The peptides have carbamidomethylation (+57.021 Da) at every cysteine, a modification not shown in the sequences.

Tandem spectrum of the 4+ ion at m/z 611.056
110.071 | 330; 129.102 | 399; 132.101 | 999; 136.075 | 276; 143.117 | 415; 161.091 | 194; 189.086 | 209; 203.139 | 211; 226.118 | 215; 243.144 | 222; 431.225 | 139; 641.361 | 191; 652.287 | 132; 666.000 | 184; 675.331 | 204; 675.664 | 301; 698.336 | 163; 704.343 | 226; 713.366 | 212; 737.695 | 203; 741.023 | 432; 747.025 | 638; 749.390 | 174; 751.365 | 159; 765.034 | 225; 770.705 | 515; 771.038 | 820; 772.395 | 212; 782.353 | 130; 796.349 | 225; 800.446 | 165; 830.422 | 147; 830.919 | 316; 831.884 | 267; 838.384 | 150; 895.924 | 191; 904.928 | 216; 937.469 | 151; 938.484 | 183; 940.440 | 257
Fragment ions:
immonium H	110.07
y1	132.10
a2	161.09
b2	189.09
y2	203.14
b4	431.23
b6	641.36
b17^3+	675.33
b17^3+ M+1	675.66
b18^3+	704.34
b19^3+	747.03
b20^3+	770.71
b20^3+ M+1	771.04
b7	772.40
Peptide: TSNKPLMIIHHLDECPHSQAL, 90%
Modifications: only the fixed ones; Formula: C105H169N31O32S2; Backbone bonds with an ion: 8 of 20; Protein match: Anterior gradient protein 2 homolog (AGR2, O95994); Protein positions: 67-87; Order taken from the database: T1-S2, N3-K4, P5-L6, I8-H17

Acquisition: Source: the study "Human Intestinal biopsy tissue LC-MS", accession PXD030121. Material from Homo sapiens was analysed. Conditions of this sample: material: colon biopsy tissue; clinical group: severe ulcerative colitis; treatment: none (no infliximab history). The peptides come from proteins digested with trypsin. Instrument: Orbitrap Exploris 480 (fragmentation by HCD).